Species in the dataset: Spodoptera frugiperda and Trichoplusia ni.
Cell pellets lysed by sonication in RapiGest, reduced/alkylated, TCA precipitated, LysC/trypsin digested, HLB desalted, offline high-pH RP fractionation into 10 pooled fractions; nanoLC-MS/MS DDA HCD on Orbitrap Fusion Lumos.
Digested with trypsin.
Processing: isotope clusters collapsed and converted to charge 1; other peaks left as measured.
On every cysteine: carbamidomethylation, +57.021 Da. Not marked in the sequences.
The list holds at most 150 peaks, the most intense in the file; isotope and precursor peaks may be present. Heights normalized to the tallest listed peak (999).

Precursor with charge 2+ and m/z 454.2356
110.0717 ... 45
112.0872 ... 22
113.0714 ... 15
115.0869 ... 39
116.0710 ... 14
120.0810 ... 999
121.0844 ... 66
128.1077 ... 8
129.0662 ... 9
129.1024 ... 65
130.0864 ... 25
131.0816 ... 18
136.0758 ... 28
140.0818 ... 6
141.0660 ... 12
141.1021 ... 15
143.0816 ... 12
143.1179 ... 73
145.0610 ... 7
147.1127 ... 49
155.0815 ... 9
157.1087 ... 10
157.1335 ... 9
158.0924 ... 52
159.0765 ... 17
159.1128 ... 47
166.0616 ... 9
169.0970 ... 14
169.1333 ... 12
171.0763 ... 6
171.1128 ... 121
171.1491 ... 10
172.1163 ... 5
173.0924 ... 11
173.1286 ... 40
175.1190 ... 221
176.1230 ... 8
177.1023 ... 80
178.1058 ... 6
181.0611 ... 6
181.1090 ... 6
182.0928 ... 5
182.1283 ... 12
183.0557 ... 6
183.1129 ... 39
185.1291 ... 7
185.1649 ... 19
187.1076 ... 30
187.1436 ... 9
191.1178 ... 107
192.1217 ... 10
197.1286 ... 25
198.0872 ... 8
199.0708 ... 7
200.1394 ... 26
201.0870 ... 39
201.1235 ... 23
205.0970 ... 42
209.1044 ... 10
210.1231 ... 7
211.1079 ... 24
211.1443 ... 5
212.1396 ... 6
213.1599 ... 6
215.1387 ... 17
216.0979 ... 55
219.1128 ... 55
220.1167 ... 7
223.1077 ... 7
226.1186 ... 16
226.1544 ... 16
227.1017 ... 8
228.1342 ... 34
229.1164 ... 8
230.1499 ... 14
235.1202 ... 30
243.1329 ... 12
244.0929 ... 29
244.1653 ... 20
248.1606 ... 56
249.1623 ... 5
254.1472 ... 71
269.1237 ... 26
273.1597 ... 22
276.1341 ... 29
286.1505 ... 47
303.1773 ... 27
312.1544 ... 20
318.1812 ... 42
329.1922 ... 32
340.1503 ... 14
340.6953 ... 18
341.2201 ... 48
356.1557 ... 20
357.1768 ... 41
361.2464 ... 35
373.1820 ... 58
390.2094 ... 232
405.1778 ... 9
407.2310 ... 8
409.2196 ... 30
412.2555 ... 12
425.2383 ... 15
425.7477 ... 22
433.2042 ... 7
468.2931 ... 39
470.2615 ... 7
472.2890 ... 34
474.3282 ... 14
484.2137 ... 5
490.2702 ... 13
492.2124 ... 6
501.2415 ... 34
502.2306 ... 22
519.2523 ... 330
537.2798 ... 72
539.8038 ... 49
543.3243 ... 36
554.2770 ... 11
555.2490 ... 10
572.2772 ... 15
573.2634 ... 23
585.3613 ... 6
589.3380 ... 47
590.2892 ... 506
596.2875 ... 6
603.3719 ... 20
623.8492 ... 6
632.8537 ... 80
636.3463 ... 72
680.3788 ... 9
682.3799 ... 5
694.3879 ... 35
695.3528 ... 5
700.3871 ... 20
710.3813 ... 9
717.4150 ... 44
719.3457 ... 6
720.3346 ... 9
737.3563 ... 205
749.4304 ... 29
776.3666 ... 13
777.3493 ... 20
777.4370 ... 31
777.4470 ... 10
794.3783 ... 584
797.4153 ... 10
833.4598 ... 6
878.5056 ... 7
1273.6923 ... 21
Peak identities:
immonium R-NH3 112.0872
immonium F 120.0810
immonium F isotope 121.0844
a2 143.1179
y1-H2O 157.1087
y1-NH3 158.0924
b2 171.1128
b2 isotope 172.1163
AE-CO internal 173.0924
y1 175.1190
y1 isotope 176.1230
GF-CO internal 177.1023
GF-CO internal isotope 178.1058
FA-CO internal 191.1178
FA-CO internal isotope 192.1217
SQ-H2O internal 198.0872
AE internal 201.0870
GF internal 205.0970
SQ internal 216.0979
FA internal 219.1128
FA internal isotope 220.1167
GFA internal 276.1341
y2-NH3 286.1505
y2 303.1773
b3 318.1812
y3-NH3 373.1820
y3 390.2094
GFAE internal 405.1778
y4-H2O 501.2415
y4-NH3 502.2306
y4 519.2523
y5-H2O 572.2772
y5-NH3 573.2634
y5 590.2892
y6-H2O 719.3457
y6-NH3 720.3346
y6 737.3563
y7-H2O 776.3666
y7-NH3 777.3493
y7 794.3783
Match: LGFAESQR (confident)
Mods: none
Error: +0.8 ppm
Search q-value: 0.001
Observed mass: 906.457 Da